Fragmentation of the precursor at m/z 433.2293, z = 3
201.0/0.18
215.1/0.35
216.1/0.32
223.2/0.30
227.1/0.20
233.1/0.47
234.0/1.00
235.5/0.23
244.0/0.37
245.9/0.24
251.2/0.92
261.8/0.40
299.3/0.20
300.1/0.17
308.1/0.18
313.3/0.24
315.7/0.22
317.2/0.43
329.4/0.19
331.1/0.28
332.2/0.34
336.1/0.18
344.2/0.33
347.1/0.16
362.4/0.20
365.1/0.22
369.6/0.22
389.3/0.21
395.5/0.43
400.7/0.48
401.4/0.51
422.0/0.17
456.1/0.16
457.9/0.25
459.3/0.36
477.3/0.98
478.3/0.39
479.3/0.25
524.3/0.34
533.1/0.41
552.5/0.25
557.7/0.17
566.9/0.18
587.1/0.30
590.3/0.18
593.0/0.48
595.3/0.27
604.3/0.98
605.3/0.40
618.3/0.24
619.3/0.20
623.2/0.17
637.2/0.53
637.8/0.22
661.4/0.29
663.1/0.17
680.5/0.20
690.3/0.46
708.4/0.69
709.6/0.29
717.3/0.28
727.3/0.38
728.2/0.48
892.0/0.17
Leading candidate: LHGVDDAIDKSK (prob. 99%)
PTMs: none; Molecular formula: C55H92N16O20; Mass error: -1.0 ppm; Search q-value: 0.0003; Neutral mass: 1296.666 Da
Matched peaks:
| m/z | ion |
|---|---|
| 223.2 | a2+ |
| 234.0 | y2+ |
| 251.2 | b2+ |
| 261.8 | b5++ |
| 308.1 | b3+ |
| 331.1 | y6++ or y9+++ |
| 362.4 | y3+ |
| 477.3 | y4+ |
| 478.3 | y4+ isotope |
| 524.3 | y10++ |
| 533.1 | b10++ |
| 590.3 | y5+ |
| 593.0 | y11++ |
| 637.2 | b6+ |
| 661.4 | y6+ |
| 708.4 | b7+ |
| 709.6 | b7+ isotope |

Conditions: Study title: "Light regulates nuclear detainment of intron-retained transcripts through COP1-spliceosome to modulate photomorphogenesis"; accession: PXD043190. Sample organism: Arabidopsis thaliana. Experimental condition: genotype: DCS5 overexpression (YFP tag); treatment: immunoprecipitation bait DCS5 (YFP tag). Proteins were subjected to digestion with trypsin. MS instrument: Orbitrap Fusion | fragmentation: HCD. Fragment masses are of low resolution, good to about 0.5 m/z.